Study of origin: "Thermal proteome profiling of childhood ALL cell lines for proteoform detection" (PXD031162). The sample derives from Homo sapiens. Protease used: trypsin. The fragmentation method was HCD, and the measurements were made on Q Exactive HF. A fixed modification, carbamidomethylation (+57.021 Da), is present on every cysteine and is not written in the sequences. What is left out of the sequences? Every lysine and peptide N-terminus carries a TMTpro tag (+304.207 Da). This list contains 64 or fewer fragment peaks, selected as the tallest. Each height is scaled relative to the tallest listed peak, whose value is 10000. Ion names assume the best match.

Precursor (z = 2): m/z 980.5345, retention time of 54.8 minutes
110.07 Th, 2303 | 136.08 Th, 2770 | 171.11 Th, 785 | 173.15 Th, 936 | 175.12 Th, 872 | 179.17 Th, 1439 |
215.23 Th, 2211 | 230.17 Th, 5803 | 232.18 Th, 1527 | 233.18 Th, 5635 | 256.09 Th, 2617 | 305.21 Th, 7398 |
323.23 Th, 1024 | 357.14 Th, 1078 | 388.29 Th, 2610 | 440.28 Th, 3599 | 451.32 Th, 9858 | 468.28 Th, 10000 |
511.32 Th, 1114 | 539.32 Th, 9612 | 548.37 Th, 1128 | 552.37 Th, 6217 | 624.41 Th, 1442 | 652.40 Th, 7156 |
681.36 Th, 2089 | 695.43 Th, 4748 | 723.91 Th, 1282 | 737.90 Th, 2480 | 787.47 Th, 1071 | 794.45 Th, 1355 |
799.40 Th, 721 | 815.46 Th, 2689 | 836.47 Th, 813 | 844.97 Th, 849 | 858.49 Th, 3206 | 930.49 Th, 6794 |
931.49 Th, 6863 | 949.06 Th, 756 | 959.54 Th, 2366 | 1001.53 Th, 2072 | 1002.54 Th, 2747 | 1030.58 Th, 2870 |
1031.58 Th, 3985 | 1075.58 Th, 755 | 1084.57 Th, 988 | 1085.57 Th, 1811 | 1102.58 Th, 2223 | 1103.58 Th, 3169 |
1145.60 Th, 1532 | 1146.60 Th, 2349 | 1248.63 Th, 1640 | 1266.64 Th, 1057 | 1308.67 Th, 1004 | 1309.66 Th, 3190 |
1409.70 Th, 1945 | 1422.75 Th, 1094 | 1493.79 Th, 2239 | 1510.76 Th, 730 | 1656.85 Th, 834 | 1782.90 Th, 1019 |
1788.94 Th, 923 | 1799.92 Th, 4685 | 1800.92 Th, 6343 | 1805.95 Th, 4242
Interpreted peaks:
Y immonium 136.08
cleaved tag 305.21
a1 440.28
y1 451.32
b1 468.28
a2 511.32
b2 539.32
y2 552.37
a3 624.41
b3 652.40
y3 695.43
a4 787.47
b4 815.46
y4 858.49
b5 930.49
b5+i 931.49
y5 959.54
b6 1001.53
y6 1030.58
b7-H2O 1084.57
b7 1102.58
y7 1145.60
y8 1308.67
Peptide call: YALYDATYE(+14.02)TK
Estimated probability: 90%
Modified residues: methylation on E9
Molecular formula: C79[13C]14H140N14[15N]4O27
Precursor error: +3.0 ppm
Intensity explained: 53%